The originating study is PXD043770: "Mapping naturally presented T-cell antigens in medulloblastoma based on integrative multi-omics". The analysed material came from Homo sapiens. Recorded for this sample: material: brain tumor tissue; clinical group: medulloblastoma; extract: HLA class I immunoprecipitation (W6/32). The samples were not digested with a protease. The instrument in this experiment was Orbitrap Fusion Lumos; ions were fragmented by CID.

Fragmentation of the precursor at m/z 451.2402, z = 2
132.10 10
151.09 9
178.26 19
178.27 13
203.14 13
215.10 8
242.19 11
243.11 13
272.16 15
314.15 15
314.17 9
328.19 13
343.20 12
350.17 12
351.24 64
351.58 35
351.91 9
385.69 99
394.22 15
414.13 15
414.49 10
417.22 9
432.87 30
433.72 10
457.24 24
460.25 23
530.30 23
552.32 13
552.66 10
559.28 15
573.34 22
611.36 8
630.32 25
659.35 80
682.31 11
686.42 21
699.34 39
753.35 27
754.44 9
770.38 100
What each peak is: {"132.10": "y1", "203.14": "y2", "559.28": "y5", "630.32": "y6", "272.16": "b3", "343.20": "b4", "457.24": "b5", "699.34": "b7", "770.38": "b8", "314.17": "y3-NH3", "682.31": "b7-NH3", "753.35": "b8-NH3", "314.15": "internal NQA"}
First choice: TAVANNQAL
Confidence in the match: almost certain
Modified residues: none
Formula: C37H64N12O14
Monoisotopic mass: 900.4665 Da
Matched intensity: 34%
Bond coverage: 5 of 8
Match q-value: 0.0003
Taxon: Homo sapiens
Neutral mass: 900.466 Da